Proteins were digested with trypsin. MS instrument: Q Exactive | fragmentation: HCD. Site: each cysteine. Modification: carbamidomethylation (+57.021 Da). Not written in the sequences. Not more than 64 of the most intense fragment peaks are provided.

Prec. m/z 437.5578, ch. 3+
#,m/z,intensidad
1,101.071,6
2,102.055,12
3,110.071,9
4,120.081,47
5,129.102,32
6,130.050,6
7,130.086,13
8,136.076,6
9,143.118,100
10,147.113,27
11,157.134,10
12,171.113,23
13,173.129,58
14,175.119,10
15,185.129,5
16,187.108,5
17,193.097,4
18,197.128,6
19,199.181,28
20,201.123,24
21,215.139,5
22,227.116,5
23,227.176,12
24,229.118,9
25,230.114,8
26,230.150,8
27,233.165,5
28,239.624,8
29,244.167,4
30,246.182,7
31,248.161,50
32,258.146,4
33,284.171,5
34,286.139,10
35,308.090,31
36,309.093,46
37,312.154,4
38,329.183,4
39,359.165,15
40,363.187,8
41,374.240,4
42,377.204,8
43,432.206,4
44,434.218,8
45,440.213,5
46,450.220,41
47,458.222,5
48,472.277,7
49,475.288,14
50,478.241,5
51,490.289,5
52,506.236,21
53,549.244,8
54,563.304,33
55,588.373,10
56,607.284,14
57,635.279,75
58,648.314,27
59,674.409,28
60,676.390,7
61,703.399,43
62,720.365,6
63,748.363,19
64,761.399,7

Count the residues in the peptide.
11 amino acid residues.

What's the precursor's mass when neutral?
1309.652 Da, calculated as (m/z − 1.00728) × 3.

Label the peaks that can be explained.
102.055 immonium E, 120.081 immonium F, 129.102 y1-H2O, 130.086 y1-NH3, 147.113 y1, 227.116 b2-NH3, 230.150 y2-H2O, 248.161 y2, 359.165 b3, 363.187 y3, 432.206 y4-H2O, 450.220 y4, 478.241 a4, 506.236 b4, 563.304 y5, 607.284 a5, 635.279 b5, 676.390 y6, 720.365 a6, 748.363 b6

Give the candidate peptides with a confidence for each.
{"SRDFEIISDTK": 0.99}
Another precursor seems to contribute: GIDLTQVK [z=2] - 171.113 b2, 246.182 y2, 286.139 b3, 374.240 y3, 475.288 y4, 588.373 y5, 703.399 y6